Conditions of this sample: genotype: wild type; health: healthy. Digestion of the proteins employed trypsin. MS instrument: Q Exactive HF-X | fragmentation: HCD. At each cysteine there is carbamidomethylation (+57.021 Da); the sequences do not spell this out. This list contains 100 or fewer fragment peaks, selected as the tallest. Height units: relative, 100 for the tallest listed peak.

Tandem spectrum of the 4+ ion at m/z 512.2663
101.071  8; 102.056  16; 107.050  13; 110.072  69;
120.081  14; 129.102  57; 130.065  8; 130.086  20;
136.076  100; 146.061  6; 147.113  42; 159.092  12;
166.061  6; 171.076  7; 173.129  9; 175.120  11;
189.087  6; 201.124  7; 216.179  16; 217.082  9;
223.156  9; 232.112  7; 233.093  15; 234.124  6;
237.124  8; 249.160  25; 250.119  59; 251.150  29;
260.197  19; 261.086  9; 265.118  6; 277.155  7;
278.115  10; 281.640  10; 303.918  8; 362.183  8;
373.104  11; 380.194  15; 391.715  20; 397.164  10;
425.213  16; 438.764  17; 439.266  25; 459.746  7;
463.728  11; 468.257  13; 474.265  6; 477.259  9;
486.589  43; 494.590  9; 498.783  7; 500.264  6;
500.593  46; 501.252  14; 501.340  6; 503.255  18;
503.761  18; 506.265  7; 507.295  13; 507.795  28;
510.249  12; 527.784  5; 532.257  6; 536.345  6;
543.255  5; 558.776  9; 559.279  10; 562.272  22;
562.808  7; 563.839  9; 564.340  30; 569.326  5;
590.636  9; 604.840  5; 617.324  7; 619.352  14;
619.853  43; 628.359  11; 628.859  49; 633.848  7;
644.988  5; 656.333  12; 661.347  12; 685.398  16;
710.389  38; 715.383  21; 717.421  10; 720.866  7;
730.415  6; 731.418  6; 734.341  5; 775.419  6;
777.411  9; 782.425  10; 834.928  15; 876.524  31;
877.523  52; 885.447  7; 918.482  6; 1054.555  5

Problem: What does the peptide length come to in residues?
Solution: Residue count: 17.

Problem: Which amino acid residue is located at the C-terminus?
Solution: Lysine, i.e. K.

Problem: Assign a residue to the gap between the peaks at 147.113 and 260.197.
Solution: Between the peaks lies a gap of 113.084, matching leucine or isoleucine (L/I), for which the residue mass is 113.084.

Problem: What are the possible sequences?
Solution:
- LYTDLEEKHEASELQIK (prob. 0.99)

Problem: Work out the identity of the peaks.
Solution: 136.076 (imm(Y)) | 110.072 (imm(H)) | 129.102 (y1-H2O) | 147.113 (y1) | 249.160 (a2) | 130.086 (y1-NH3) | 260.197 (y2) | 102.056 (imm(E)) | 834.928 (y14 2+) | 717.421 (y6) | 590.636 (y15 3+) | 777.411 (y13 2+) | 101.071 (imm(Q)) | 885.447 (y15 2+) | 720.866 (y12 2+) | 277.155 (b2) | 501.340 (y4) | 644.988 (y16 3+) | 527.784 (y9 2+) | 1054.555 (y9)
Looks chimeric with: CVHIWNTQSGSLVHSYR/4 at m/z 511.75, with 175.120 (y1) | 397.164 (b3) | 425.213 (y3) | 510.249 (b4) | 562.272 (y4) | 661.347 (y5) | 918.482 (y8)